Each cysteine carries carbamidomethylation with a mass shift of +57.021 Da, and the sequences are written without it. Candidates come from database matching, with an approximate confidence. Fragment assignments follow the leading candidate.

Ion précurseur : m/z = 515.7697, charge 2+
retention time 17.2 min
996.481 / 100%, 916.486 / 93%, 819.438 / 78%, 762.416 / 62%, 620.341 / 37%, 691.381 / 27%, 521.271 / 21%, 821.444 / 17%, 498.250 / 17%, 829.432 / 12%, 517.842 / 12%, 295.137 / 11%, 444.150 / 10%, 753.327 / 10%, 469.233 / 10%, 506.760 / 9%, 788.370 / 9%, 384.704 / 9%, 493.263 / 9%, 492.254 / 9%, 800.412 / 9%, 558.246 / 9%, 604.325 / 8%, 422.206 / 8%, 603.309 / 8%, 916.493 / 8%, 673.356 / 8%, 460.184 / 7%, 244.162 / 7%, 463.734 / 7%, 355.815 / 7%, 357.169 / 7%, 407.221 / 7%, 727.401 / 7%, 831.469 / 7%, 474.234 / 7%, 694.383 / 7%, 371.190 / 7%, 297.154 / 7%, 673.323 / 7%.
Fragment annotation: y2 (244.162); y3 (407.221); y4 (521.271); y5 (620.341); y6 (691.381); y7 (762.416); y8 (819.438); y9 (916.486); y5-NH3 (603.309); b6-H2O (492.254); parent-H2O²⁺ (506.760); internal PGAA (297.154); internal VNYP (474.234)
Possible sequences:
#1 NPGAAVNYPK (0.99)
Mods: none; Backbone bonds with an ion: 8 of 9; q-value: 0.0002; Source protein: beta-N-acetylhexosaminidase (CCNA_00456, A0A0H3C3S4); Location: 220-229; Measured neutral mass: 1029.525 Da

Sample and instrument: The sample derives from Caulobacter vibrioides NA1000. Experimental condition: strain: NA1000; medium: PYE. The peptides result from digestion with trypsin. The experiment used timsTOF Pro as its mass spectrometer.